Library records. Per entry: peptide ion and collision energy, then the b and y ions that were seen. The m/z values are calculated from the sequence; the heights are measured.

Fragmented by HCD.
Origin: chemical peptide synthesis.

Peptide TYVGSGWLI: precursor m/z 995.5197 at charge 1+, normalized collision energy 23
431.265 7 y3
508.240 10 b5
565.262 15 b6
575.319 8 y5
632.340 32 y6
731.409 38 y7
751.341 75 b7
864.425 100 b8

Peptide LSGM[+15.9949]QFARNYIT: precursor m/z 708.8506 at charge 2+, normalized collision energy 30
120.066 20 y1
201.123 32 b2
233.150 35 y2
258.145 12 b3
405.180 20 b4
454.226 10 b8^2
511.248 100 b9^2
533.239 10 b5
592.779 95 b10^2
649.322 8 b11^2
652.309 5 y11^2
666.357 27 y5
680.307 8 b6
737.394 43 y6
751.344 2 b7
884.462 43 y7
907.445 10 b8
1012.521 35 y8
1021.488 35 b9
1184.552 67 b10
1216.578 18 y10
1297.636 5 b11
1303.610 10 y11

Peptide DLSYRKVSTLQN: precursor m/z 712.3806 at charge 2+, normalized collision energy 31
133.061 17 y1
229.118 48 b2
261.119 85 y2
316.150 26 b3
374.203 20 y3
475.251 11 y4
562.283 15 y5
582.325 18 b10^2
598.325 25 y10^2
635.315 22 b5
646.354 100 b11^2
654.867 65 y11^2
661.352 8 y6
763.410 35 b6
789.446 9 y7
862.478 65 b7
945.548 8 y8
949.510 20 b8
1050.558 23 b9
1163.642 88 b10
1195.643 12 y10
1291.700 12 b11

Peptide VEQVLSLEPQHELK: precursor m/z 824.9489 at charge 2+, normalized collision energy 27
147.113 6 y1
229.118 17 b2
260.197 10 y2
357.177 94 b3
389.239 6 y3
456.245 48 b4
526.298 12 y4
540.788 2 y9^2
569.329 21 b5
597.330 4 y10^2
646.864 6 y11^2
654.357 2 y5
656.361 9 b6
710.893 26 y12^2
751.410 96 y6
769.445 4 b7
775.415 9 y13^2
880.452 42 y7
898.488 10 b8
993.536 33 y8
1080.568 100 y9
1193.652 73 y10
1260.658 2 b11
1292.721 21 y11
1389.701 4 b12
1420.779 5 y12
1502.785 4 b13